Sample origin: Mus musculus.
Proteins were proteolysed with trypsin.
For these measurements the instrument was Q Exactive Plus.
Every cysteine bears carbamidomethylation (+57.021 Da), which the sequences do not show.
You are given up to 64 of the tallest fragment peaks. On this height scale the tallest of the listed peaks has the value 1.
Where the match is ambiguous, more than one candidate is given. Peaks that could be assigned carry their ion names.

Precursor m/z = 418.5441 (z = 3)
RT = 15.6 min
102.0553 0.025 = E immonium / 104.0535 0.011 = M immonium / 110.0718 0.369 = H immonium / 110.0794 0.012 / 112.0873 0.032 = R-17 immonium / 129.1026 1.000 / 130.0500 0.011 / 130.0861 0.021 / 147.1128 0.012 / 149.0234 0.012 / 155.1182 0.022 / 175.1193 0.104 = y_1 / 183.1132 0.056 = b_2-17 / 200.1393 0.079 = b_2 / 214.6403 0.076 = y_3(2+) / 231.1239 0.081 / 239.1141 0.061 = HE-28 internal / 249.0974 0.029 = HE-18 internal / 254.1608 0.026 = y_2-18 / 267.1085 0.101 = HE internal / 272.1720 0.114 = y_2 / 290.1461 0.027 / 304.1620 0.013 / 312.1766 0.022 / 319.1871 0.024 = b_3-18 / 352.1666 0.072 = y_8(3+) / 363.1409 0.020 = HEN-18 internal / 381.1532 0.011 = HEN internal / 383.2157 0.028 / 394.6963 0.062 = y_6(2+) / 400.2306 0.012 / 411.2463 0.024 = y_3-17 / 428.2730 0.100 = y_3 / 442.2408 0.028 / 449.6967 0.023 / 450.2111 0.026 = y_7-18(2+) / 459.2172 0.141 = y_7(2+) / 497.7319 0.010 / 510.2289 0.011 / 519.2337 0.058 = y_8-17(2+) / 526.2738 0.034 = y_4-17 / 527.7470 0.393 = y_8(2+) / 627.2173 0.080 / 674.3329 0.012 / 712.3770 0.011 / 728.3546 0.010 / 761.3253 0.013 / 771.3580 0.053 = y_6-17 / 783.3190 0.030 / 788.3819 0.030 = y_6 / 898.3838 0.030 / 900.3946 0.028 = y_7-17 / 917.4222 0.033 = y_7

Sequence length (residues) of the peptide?
Peptide length = 10 residues.

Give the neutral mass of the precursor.
1252.610 Da, found by subtracting 1.00728 from the m/z and multiplying the difference by 3.

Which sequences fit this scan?
AKHENMDRPR
Assignment confidence: 0.99